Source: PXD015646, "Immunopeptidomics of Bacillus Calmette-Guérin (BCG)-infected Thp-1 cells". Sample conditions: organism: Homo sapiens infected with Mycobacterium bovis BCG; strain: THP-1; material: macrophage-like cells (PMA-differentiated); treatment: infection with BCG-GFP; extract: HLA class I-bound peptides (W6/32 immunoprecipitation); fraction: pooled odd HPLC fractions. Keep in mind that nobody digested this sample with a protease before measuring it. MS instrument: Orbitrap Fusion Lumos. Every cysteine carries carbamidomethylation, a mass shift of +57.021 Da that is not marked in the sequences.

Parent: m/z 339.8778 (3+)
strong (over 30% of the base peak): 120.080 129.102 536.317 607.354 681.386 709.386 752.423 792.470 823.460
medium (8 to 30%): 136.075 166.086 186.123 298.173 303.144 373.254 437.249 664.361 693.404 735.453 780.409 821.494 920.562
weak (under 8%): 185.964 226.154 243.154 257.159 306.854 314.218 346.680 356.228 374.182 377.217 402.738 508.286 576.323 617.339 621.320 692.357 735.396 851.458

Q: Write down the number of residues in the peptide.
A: Peptide length = 9 residues.

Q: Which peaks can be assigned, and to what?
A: [(373.254, "y3 +RVV"), (536.317, "y4 +Y"), (607.354, "y5 +A"), (735.453, "y6 +K"), (792.470, "y7 +G"), (920.562, "y8 +K"), (226.154, "b2 +PK"), (356.228, "y3-17"), (257.159, "int. GKA"), (314.218, "int. KGK"), (136.075, "Imm-Y")]

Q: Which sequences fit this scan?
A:
  PKGKAYRVV (high)

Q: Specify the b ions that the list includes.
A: b2.

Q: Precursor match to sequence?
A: The m/z calculates to 339.8783, so the error is -1.5 ppm.

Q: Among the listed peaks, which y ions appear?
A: y3, y4, y5, y6, y7 and y8.

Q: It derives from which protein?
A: Distal membrane-arm assembly complex protein 1 (DMAC1, Q96GE9, Homo sapiens), residues 108 to 116.